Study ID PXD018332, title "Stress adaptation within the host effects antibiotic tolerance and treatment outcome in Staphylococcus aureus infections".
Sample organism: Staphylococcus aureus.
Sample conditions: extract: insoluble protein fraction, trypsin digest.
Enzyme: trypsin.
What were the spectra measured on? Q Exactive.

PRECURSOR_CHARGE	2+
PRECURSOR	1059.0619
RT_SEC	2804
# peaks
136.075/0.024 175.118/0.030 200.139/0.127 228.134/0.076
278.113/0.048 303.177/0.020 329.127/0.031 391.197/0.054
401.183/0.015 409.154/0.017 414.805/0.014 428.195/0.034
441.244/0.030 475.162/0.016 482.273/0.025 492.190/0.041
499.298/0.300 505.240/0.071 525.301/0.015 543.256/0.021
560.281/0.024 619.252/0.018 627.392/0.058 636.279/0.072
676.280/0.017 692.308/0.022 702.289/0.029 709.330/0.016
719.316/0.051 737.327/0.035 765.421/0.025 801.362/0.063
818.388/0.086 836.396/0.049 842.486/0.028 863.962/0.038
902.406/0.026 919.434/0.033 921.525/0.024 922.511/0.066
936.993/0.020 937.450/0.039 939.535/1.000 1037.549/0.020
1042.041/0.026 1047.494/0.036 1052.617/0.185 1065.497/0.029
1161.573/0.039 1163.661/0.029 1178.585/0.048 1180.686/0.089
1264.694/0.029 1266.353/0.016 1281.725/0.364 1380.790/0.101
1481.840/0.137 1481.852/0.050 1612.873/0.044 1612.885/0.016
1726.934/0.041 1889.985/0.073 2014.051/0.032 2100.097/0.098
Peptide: NIYNMTVTQIPTNKPVQR
Confidence in the match: 0.99
Chemical formula: C92H153N27O28S
Precursor error: -0.3 ppm
Intensity explained: 82%
Cleavages seen: 14 of 17
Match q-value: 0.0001
Protein's organism: Staphylococcus aureus
Observed mass: 2116.109 Da
Order taken from the database: N1-I2, T12-N13, P15-V16
Identified fragments: y1 at 175.118; y2 at 303.177; y4 at 499.298; y5 at 627.392; y7 at 842.486; y8 at 939.535; y9 at 1052.617; y10 at 1180.686; y11 at 1281.725; y12 at 1380.790; y13 at 1481.840; y14 at 1612.885; y15 at 1726.934; y15++ at 863.962; y16 at 1889.985; b2 at 228.134; b3 at 391.197; b4 at 505.240; b5 at 636.279; b6 at 737.327; b7 at 836.396; b8 at 937.450; b9 at 1065.497; b10 at 1178.585; y4-NH3 at 482.273; y8-H2O at 921.525; y8-NH3 at 922.511; y11-NH3 at 1264.694; b5-NH3 at 619.252; b6-H2O at 719.316; b7-H2O at 818.388; b8-H2O at 919.434; b9-H2O at 1047.494; a2 at 200.139; a6 at 709.330; internal YN at 278.113; internal YNM at 409.154; internal PTNK at 441.244; Imm-Y at 136.075